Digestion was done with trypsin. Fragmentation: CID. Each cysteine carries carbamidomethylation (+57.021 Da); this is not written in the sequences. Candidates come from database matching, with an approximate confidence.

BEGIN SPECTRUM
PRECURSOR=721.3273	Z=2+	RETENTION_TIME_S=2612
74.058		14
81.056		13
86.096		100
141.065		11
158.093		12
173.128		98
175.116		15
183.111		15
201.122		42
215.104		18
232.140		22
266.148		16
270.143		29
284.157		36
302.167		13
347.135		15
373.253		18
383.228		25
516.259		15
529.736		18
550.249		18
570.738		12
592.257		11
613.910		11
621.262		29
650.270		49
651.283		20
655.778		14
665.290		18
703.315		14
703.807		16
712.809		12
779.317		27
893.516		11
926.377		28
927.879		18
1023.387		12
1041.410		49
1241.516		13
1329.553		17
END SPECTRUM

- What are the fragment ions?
  74.058: T immonium, 86.096: L/I immonium, 158.093: y1-NH3, 173.128: a2, 175.116: y1, 183.111: b2-H2O, 201.122: b2, 232.140: y2, 284.157: b3-H2O, 302.167: b3, 383.228: b4-H2O, 516.259: b5, 570.738: y10^2, 621.262: y11^2, 650.270: y6, 655.778: y12-H2O^2, 712.809: parent-NH3^2, 779.317: y7, 926.377: y8, 1023.387: y9-H2O, 1041.410: y9, 1241.516: y11

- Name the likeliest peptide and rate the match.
  ISTVDFESTDDGR 99%

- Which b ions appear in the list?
  b2, b3 and b5.

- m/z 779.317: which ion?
  m/z 779.317 is labelled y7, which refers to the last 7 residues (ESTDDGR), charge 1+.

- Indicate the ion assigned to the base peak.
  The ion observed at m/z 86.096 is L/I immonium. It represents the immonium ion of leucine or isoleucine.

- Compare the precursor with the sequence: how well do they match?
  Calculation gives m/z 721.3257, hence an error of +2.2 ppm.